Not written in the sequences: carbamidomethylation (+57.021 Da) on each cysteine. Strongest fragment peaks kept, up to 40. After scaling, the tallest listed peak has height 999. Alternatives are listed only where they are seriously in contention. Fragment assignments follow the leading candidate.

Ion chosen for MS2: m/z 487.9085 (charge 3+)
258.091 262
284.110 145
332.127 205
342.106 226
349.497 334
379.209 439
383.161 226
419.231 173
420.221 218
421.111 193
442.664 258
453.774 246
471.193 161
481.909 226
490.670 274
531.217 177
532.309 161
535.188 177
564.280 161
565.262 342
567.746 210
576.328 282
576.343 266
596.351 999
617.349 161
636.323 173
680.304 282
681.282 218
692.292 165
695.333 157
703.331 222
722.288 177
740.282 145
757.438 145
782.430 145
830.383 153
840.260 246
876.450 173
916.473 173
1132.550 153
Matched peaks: 481.909 -> precursor-H2O+++, 565.262 -> b5+, 596.351 -> y6+, 782.430 -> y7+
Putative peptide: KSDFSDWAGHIAK
Estimated probability: 0.90
Alternative assignments: none
Elemental formula: C66H96N18O20
Mass error: -0.8 ppm
Matched intensity: 19%
Bonds covered: 3 of 12
Source protein: Ribosome maturation factor RimP (rimP, Q57AA3)
Order taken from the database: K1-S5, A8-K13

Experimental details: Organism of origin: Brucella abortus. Cells lysed with DDM buffer and sonicated; avidin blocking; MpcA-StrepTag affinity purification on MagStrep XT beads; FASP tryptic digestion; LC-MS/MS on a timsTOF Pro. Recorded for this sample: material: cell lysate; extract: Strep-tag affinity pull-down of MpcA (MagStrep XT beads). Enzyme used for proteolysis: trypsin. For these measurements the instrument was timsTOF Pro.